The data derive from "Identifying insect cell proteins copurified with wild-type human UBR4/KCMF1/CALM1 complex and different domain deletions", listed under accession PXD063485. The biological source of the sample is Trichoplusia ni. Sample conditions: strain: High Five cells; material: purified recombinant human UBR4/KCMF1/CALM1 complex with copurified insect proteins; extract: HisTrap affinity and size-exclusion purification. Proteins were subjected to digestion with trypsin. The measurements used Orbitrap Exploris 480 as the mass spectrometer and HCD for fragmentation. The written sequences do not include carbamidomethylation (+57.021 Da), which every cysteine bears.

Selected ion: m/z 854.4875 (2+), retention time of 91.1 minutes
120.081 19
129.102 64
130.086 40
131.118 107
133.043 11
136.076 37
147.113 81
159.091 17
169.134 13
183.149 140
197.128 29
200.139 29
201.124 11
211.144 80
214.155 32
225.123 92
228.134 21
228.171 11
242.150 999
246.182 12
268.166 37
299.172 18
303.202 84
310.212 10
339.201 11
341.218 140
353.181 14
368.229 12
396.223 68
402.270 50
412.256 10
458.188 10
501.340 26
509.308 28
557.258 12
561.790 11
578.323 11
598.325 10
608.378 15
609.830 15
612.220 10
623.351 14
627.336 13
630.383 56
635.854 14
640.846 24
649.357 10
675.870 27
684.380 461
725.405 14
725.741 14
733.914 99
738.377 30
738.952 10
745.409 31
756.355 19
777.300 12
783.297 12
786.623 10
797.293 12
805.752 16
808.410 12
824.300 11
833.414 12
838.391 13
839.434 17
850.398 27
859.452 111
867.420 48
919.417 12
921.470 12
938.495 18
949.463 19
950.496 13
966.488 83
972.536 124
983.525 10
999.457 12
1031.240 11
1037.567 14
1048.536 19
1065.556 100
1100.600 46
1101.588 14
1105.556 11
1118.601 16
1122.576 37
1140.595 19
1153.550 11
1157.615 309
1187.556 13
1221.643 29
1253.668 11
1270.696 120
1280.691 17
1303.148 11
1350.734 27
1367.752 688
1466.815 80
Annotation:
y1 +K	147.113
y2 +V	246.182
y3 +G	303.202
y4 +V	402.270
y5 +V	501.340
y6 +E	630.383
y7 +D	745.409
y8 +N	859.452
y9 +L	972.536
y10 +Q	1100.600
y11 +G	1157.615
y12 +L	1270.696
y12 2+	635.854
y13 +P	1367.752
y13 2+	684.380
y14 +V	1466.815
y14 2+	733.914
b2 +IQ	242.150
b3 +V	341.218
b6 +PLG	608.378
y1-H2O	129.102
y1-NH3	130.086
y2-H2O	228.171
y11-NH3	1140.595
y12-NH3	1253.668
y12-NH3 2+	627.336
y13-NH3	1350.734
y13-NH3 2+	675.870
y14-NH3 2+	725.405
b2-NH3	225.123
a2	214.155
int(VP-CO)	169.134
int(PL-CO)	183.149
int(VP)	197.128
int(QV-CO)	200.139
int(PL)	211.144
int(QV)	228.134
int(PLG)	268.166
int(LGQ)	299.172
int(VPL)	310.212
int(PLGQ)	396.223
int(LGQL)	412.256
int(NDEV)	458.188
int(PLGQL)	509.308
int(PLGQLN)	623.351
Best match: IQVPLGQLNDEVVGVK
Certainty: very strong
PTMs: none
Formula: C76H130N20O24
Theoretical neutral mass: 1706.9567 Da
Precursor error: +2.2 ppm
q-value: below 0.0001
From protein: Conserved oligomeric Golgi complex subunit 2 (LOC113498660, A0A7E5W2Q7)
Protein positions: 90-105
Organism: Trichoplusia ni